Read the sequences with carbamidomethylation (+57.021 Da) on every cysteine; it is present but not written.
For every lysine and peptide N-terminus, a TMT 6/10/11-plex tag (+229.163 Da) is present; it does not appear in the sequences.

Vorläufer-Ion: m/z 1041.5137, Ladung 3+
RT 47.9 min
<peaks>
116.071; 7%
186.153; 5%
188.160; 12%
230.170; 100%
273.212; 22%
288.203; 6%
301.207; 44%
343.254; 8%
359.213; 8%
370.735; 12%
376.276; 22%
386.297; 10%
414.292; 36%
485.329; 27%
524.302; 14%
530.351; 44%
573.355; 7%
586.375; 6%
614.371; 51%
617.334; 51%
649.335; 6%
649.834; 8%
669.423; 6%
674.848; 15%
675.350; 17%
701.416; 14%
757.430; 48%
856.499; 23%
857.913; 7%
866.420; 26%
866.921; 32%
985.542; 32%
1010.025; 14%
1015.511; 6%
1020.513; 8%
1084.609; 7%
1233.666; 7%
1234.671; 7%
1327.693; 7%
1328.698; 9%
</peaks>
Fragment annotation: 230.170 = whole tag | 273.212 = a1+ | 301.207 = b1+ | 376.276 = y1+ | 386.297 = a2+ | 414.292 = b2+ | 485.329 = b3+ | 530.351 = y3+ | 586.375 = a4+ | 614.371 = b4+ | 617.334 = y9-CH4SO++ | 649.335 = y9++ | 649.834 = y9++ isotope | 669.423 = y4-NH3+ | 757.430 = b5+ | 856.499 = b6+ | 985.542 = b7+ | 1084.609 = b8+ | 1233.666 = y9-CH4SO+ | 1234.671 = y9-CH4SO+ isotope | 1327.693 = b10+ | 1328.698 = b10+ isotope
Possible peptides:
#1 ALAEE(+14.02)VEVQDGPNDDGEM(+15.99)FMRPGK, 55%
#2 ALAEE(+14.02)VEVQDGPNDDGEMFM(+15.99)RPGK, 35%
Protein match: Cytochrome c1, heme protein, mitochondrial (Cyc1, Q9D0M3); Residues: 147-170; Protein's organism: Mus musculus

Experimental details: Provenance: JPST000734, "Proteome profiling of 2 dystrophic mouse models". The sample material stems from Mus musculus. Sample details: strain: C57BL/6 background; material: tibialis anterior muscle; health: mixed: healthy and Duchenne muscular dystrophy models; time: 80 weeks of age; multiplexed genotypes: wild type, mdx, mdx52 (3 mice each); fraction: IEF fraction 23. Digestion enzyme: trypsin. The peptide ions were fragmented by HCD; the mass spectrometer was Q Exactive.